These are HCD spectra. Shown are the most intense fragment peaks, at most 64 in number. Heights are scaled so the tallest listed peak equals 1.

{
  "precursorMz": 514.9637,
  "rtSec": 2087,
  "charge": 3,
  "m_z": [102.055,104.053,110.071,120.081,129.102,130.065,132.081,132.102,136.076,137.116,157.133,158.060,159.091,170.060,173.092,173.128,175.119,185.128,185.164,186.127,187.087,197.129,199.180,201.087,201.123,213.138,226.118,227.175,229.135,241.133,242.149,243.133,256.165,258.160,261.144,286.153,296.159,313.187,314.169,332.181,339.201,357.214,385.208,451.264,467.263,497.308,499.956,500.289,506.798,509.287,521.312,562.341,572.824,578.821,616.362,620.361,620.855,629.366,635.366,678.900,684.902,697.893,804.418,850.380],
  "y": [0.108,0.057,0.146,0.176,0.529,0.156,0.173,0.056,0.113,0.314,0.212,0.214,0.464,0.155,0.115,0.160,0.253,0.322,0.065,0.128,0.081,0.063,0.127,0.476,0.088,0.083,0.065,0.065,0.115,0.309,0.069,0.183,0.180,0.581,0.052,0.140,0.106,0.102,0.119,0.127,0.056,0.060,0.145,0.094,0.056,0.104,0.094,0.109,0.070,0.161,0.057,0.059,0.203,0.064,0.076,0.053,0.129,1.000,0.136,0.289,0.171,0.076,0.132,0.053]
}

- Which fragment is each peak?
  - y1, 175.119
- y7++, 451.264
- y9++, 572.824
- y10++, 629.366
- y11++, 678.900
- b2, 286.153
- b10++, 620.361
- y8-NH3++, 506.798
- y10-NH3++, 620.855
- a2, 258.160
- prec-NH3+++, 509.287
- internal LDK, 357.214
- immonium E, 102.055
- immonium W, 159.091

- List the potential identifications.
  WVLDKLKAERER, 0.99

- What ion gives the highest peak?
  The m/z 629.366 peak is y10++, meaning the last 10 residues (LDKLKAERER), charge 2+.